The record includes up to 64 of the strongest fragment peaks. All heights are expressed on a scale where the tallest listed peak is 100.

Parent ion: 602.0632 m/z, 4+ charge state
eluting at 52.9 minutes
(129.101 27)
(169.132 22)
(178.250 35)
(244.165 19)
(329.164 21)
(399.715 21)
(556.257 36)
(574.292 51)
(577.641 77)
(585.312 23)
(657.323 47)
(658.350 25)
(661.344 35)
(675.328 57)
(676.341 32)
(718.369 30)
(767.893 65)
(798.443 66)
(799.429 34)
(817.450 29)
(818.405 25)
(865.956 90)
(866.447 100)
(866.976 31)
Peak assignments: 244.165 = y2; 798.443 = y7; 399.715 = y7++; 718.369 = y12++; 767.893 = y13++; 865.956 = y15++; 577.641 = y15+++; 574.292 = b5; 675.328 = b6; 129.101 = y1-H2O; 657.323 = b6-H2O; 329.164 = b6-H2O++
Top hit: KQDTTTPVVDKHEQPQIESPK, 90%
PTMs: none; Theoretical neutral mass: 2404.2234 Da; Mass error: +0.1 ppm; Share of listed intensity explained: 57%; Measured neutral mass: 2404.224 Da; Residues whose order the peaks leave open: K1-T5, P7-V8, D10-Q14, P15-S19, P20-K21

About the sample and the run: Sample conditions: organism: Saccharomyces cerevisiae. Peptides were generated by digestion with trypsin. MS/MS fragmentation: HCD.